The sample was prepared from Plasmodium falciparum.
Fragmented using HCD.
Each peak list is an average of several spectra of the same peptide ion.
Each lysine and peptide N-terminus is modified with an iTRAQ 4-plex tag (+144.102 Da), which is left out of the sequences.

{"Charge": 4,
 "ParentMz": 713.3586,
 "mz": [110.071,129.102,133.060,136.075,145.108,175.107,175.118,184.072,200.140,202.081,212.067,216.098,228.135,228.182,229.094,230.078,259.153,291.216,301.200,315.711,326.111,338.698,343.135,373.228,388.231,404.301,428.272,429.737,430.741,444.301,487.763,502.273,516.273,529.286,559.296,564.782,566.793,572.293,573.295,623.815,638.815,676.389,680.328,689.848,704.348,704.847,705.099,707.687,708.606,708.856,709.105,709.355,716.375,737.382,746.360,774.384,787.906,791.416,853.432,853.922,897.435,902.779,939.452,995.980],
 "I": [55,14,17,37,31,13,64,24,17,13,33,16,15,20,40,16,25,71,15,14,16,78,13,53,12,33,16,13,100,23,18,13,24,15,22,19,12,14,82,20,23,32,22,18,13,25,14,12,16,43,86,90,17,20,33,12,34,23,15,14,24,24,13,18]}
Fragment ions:
| m/z | ion |
|---|---|
| 175.118 | y1 +R |
| 676.389 | y4 +KND |
| 338.698 | y4++ |
| 791.416 | y5 +D |
| 566.793 | y8++ +NNI |
| 623.815 | y9++ +N |
| 737.382 | y11++ +NL |
| 787.906 | y12++ +T |
| 853.432 | y13++ +M |
| 995.980 | y16++ +NGN |
| 259.153 | b1 +N |
| 315.711 | b3++ +VK |
| 373.228 | b4++ +D |
| 430.741 | b5++ +D |
| 487.763 | b6++ +N |
| 516.273 | b7++ +G |
| 573.295 | b8++ +N |
| 638.815 | b9++ +M |
| 746.360 | b11++ +TN |
| 774.384 | y5-NH3 |
| 564.782 | b8-NH3++ |
| 680.328 | b10-H2O++ |
| 708.856 | precursor-H2O++++ |
| 709.105 | precursor-NH3++++ |
| 200.140 | internal NL-CO |
| 202.081 | internal DN-CO |
| 216.098 | internal TN |
| 228.135 | internal NL |
| 229.094 | internal NN |
| 230.078 | internal DN |
| 343.135 | internal NNN |
| 388.231 | internal KD |
| 502.273 | internal DKN |
| 145.108 | tag ion |
| 709.355 | precursor-NH3++++ isotope |
| 853.922 | y13++ isotope |
Top hit: NVKDDNGNMTNLNNNIDKNDR (prob. 99%)
Molecular formula: C106[13C]9H192N37[15N]3O42S
Protein: Putative histone-lysine N-methyltransferase 1 (SET1, C6KTD2)
Residues: 3116-3136
Species: Plasmodium falciparum
Order taken from the database: V2-K3, N14-I16, K18-D20